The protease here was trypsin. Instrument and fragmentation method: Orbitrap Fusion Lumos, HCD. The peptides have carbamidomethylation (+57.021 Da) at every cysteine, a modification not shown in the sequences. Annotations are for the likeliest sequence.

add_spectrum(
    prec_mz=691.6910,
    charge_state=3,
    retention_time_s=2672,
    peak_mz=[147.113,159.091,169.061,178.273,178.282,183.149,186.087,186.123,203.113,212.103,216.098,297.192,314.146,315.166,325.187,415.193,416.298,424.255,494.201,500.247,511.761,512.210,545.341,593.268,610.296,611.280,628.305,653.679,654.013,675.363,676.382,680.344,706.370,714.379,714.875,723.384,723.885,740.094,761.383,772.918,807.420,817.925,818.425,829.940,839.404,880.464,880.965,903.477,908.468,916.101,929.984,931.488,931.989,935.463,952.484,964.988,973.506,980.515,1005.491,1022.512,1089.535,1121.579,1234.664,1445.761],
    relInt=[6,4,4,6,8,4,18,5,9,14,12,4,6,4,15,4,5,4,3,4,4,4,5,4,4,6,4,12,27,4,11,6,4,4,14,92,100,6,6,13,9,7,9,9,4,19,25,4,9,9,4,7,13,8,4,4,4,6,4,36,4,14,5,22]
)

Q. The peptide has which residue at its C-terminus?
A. Lysine (K)

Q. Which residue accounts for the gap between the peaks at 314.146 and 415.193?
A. Gap of 101.047 observed, consistent with residue mass 101.048 for threonine (T).

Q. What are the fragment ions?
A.
- y1+ +K, 147.113
- y3+ +LR, 416.298
- y4+ +E, 545.341
- y5+ +M, 676.382
- y6+ +M, 807.420
- y7+ +T, 908.468
- y8+ +N, 1022.512
- y8++, 511.761
- y9+ +V, 1121.579
- y10+ +L, 1234.664
- y12+ +PN, 1445.761
- y12++, 723.384
- y13++ +V, 772.918
- y14++ +N, 829.940
- y15++ +T, 880.464
- b3+ +GAG, 186.087
- b4+ +Q, 314.146
- b5+ +T, 415.193
- b7+ +NV, 628.305
- b9+ +PN, 839.404
- b10+ +L, 952.484
- y8-NH3+, 1005.491
- y12-H2O++, 714.379
- y12-NH3++, 714.875
- b6-NH3+, 512.210
- b7-H2O+, 610.296
- b7-NH3+, 611.280
- b10-NH3+, 935.463
- int(PN), 212.103
- int(TN), 216.098
- int(TNV), 315.166
- int(PNL), 325.187
- int(VPNL), 424.255
- y12++ isotope, 723.885
- y15++ isotope, 880.965

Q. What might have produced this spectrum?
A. {"GAGQTNVPNLVNTMMELRK": "near certain"}

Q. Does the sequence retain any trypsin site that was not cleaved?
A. The peptide has 1, after R18.